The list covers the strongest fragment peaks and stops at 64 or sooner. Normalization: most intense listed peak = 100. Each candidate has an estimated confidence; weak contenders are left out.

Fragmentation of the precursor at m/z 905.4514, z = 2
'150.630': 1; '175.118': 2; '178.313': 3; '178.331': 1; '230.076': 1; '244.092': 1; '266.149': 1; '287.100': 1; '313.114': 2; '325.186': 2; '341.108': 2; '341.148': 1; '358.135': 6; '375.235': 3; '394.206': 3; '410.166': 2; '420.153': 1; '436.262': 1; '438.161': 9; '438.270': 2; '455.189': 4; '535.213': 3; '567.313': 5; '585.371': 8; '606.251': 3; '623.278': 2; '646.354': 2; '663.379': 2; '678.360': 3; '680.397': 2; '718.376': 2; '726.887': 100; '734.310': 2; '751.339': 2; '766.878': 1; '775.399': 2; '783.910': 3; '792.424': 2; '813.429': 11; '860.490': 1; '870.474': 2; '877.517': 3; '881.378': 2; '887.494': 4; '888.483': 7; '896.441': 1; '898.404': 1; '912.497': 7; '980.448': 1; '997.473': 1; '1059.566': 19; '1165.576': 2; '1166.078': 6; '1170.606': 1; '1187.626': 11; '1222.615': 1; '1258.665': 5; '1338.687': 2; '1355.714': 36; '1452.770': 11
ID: AGDNPPAQFVC(+125.05)PISLR, confident
Matched intensity: 82%
Cleavages seen: 11 of 15
Precursor neutral mass: 1808.888 Da
Peak assignments:
y1	175.118
y3	375.235
y5	585.371
y6	813.429
y7	912.497
y8	1059.566
y9	1187.626
y10	1258.665
y11	1355.714
y11^2	678.360
y12	1452.770
y12^2	726.887
y13^2	783.910
b3	244.092
b4	358.135
b5	455.189
b7	623.278
b8	751.339
b9	898.404
b10	997.473
y9-NH3	1170.606
y11-NH3	1338.687
y12-NH3^2	718.376
y13-NH3^2	775.399
b4-NH3	341.108
b5-NH3	438.161
b6-NH3	535.213
b7-NH3	606.251
b8-NH3	734.310
b9-NH3	881.378
b10-NH3	980.448
prec-H2O^2	896.441
internal DN	230.076
internal PPA	266.149
internal GDN	287.100
internal PPAQ	394.206

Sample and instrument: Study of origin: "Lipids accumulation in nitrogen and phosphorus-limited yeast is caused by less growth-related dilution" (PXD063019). The study covers Yarrowia lipolytica and Rhodotorula toruloides. Conditions of this sample: strain: IFO0880; material: cells; method: label-free data-dependent acquisition, Orbitrap Fusion Lumos. The sample was digested using trypsin. Fragmentation method: HCD.